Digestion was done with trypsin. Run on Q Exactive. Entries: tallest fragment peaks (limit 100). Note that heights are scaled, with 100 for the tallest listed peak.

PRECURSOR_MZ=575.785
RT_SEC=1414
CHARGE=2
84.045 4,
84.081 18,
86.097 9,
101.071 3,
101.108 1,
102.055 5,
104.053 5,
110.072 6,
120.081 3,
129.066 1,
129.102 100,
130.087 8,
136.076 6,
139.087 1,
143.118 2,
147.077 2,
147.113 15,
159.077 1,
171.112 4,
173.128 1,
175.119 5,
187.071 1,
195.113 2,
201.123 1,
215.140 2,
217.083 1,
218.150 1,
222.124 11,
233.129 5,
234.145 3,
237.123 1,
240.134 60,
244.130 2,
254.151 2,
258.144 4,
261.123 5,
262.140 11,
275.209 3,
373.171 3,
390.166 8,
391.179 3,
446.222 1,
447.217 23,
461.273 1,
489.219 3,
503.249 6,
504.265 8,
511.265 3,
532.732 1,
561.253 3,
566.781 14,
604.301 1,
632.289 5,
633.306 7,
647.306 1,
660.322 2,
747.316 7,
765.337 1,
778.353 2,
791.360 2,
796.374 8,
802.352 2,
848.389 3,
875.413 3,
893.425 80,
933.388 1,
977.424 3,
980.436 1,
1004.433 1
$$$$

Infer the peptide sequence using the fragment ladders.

The 2+ precursor ion, m/z 575.785, has neutral mass 1149.555 Da.

The y-ion series, read from the C-terminus, with a start of 19.018 (water plus a proton):
y1 147.113: +128.095 = K
y2 262.140: +115.027 = D
y3 391.179: +129.039 = E
y4 504.265: +113.086 = L/I
y5 633.306: +129.041 = E
y6 796.374: +163.068 = Y
y7 893.425: +97.051 = P
From the end of the y ladder to the whole peptide (MH+): 257.14 = tentatively E + K, or R + T, order unknown

b ladder, starting at 1.007 for a proton, read from the N-terminus:
b2 258.144: +257.137 = tentatively E + K, or R + T, order unknown
b 647.306: +389.162 = a stretch that the mass alone does not identify

Together the steps give [257.137 Da]PYELEDK, with each open stretch written as its mass. I and L are not distinguished.

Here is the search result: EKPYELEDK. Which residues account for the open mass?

- EK: calculated 257.138, observed 257.137
Its calculated mass is 1149.555 Da, and the precursor gives 1149.555.

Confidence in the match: 99%
Interpreted peaks:
| m/z | ion |
|---|---|
| 84.05 | immonium E-H2O |
| 84.08 | immonium K-NH3 |
| 86.10 | immonium L/I |
| 101.11 | immonium K |
| 102.06 | a1 |
| 129.10 | y1-H2O |
| 130.09 | y1-NH3 |
| 136.08 | immonium Y |
| 147.11 | y1 |
| 233.13 | int PY-CO |
| 240.13 | b2-H2O |
| 244.13 | y2-H2O |
| 258.14 | b2 |
| 261.12 | int PY |
| 262.14 | y2 |
| 373.17 | y3-H2O |
| 390.17 | int PYE |
| 391.18 | y3 |
| 447.22 | y7^2 |
| 503.25 | int PYEL |
| 504.27 | y4 |
| 511.27 | y8^2 |
| 566.78 | p-H2O^2 |
| 632.29 | int PYELE |
| 633.31 | y5 |
| 647.31 | b5 |
| 747.32 | int PYELED |
| 778.35 | y6-H2O |
| 796.37 | y6 |
| 875.41 | y7-H2O |
| 893.43 | y7 |